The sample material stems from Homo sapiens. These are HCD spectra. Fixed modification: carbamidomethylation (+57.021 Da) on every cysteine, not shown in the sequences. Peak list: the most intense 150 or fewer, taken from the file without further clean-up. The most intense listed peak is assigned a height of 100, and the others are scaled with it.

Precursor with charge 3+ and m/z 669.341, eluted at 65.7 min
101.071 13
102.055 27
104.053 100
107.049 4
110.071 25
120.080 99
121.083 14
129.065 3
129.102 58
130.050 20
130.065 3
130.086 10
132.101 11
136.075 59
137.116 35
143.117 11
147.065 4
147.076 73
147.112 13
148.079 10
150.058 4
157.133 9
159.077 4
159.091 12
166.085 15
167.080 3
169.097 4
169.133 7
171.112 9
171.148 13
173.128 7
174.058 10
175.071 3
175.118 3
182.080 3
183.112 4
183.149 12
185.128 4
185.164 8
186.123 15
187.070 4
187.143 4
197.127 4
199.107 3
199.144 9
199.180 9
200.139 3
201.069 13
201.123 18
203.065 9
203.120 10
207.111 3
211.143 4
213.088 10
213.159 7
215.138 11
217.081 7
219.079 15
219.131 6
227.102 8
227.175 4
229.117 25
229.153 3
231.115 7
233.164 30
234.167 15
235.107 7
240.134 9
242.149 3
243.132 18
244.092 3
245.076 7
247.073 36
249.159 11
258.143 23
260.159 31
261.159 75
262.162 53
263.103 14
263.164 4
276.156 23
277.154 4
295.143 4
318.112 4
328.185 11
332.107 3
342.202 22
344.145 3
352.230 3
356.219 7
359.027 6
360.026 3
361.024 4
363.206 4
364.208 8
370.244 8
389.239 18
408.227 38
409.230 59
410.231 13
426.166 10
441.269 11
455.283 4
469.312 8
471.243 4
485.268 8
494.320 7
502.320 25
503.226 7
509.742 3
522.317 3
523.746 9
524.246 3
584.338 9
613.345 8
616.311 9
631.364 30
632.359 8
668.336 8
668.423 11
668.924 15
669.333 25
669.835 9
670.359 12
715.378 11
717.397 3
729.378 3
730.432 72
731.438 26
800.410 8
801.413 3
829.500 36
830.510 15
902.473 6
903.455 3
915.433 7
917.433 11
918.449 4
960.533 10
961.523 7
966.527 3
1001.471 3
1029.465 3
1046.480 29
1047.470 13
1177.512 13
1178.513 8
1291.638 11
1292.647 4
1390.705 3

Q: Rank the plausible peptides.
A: MDAGKLVSDEMVVELIEK, high

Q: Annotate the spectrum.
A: 102.055 is imm(E) | 104.053 is imm(M) | 129.102 is y1-H2O | 130.065 is y2-NH3 2+ | 130.086 is y1-NH3 | 147.112 is y1 | 219.079 is a2 | 244.092 is int. DAG | 247.073 is b2 | 258.143 is y2-H2O | 276.156 is y2 | 318.112 is b3 | 328.185 is int. VVE | 332.107 is int. SDE | 342.202 is int. VEL | 356.219 is int. ELI | 370.244 is int. AGKL | 389.239 is y3 | 441.269 is int. VVEL | 455.283 is int. VELI | 502.320 is y4 | 503.226 is b5 | 523.746 is b10 2+ | 524.246 is b10 2+ M+1 | 616.311 is b6 | 631.364 is y5 | 715.378 is b7 | 730.432 is y6 | 731.438 is y6 M+1 | 829.500 is y7 | 830.510 is y7 M+1 | 917.433 is b9 | 960.533 is y8 | 1046.480 is b10 | 1177.512 is b11 | 1178.513 is b11 M+1 | 1291.638 is y11 | 1292.647 is y11 M+1 | 1390.705 is y12

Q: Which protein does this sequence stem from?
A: Adenylate kinase 2, mitochondrial (AK2, P54819), residues 68 to 85.

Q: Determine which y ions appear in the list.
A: y1, y2, y3, y4, y5, y6, y7, y8, y11 and y12.

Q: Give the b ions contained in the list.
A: b2, b3, b5, b6, b7, b9, b10 and b11.

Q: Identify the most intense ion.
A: The annotation at m/z 104.053 is imm(M), which stands for the immonium ion of methionine.